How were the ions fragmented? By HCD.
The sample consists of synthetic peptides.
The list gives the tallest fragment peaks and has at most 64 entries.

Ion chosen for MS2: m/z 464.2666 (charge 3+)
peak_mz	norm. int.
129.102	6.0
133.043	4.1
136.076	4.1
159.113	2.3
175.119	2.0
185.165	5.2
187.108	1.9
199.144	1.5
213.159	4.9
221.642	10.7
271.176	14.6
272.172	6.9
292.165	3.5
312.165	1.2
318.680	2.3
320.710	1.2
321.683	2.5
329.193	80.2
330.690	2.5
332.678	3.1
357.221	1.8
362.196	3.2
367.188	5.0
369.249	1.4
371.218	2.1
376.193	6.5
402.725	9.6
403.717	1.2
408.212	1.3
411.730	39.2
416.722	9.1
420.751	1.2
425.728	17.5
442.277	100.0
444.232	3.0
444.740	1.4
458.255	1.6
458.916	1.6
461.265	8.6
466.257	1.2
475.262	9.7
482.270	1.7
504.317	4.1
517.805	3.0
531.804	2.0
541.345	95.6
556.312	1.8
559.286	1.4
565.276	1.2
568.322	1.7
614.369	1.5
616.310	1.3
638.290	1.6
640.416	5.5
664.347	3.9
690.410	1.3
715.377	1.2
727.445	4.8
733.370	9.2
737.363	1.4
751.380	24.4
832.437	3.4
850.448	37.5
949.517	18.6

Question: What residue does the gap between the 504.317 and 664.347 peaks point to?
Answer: The step is 160.030; cysteine (C) with carbamidomethylation has residue mass 160.031 and matches it.

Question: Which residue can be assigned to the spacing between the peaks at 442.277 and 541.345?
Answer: Taking the difference yields 99.068, in agreement with valine (V), residue mass 99.068.

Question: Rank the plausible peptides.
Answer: YKLVC(cam)SVVLGPR
Estimated confidence: near certain

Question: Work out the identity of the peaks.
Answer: 442.277 is y4; 541.345 is y5; 329.193 is y3; 850.448 is b7; 751.380 is b6; 949.517 is b8; 425.728 is b7++; 271.176 is y5++; 221.642 is y4++; 475.262 is b8++; 733.370 is b6-H2O; 416.722 is b7-H2O++; 272.172 is y2; 376.193 is b6++; 640.416 is y6; 185.165 is internal LV-CO; 367.188 is b6-H2O++; 213.159 is internal LV; 727.445 is y7; 504.317 is b4; 136.076 is imm. Y; 133.043 is imm. C(cam); 664.347 is b5; 292.165 is b2; 832.437 is b7-H2O; 332.678 is b5++; 159.113 is internal SV-CO; 531.804 is b9++; 175.119 is y1; 187.108 is internal SV; 614.369 is y11++; 199.144 is internal VV; 369.249 is internal VVLG; 312.165 is y3-NH3; 320.710 is y6++; 466.257 is b8-H2O++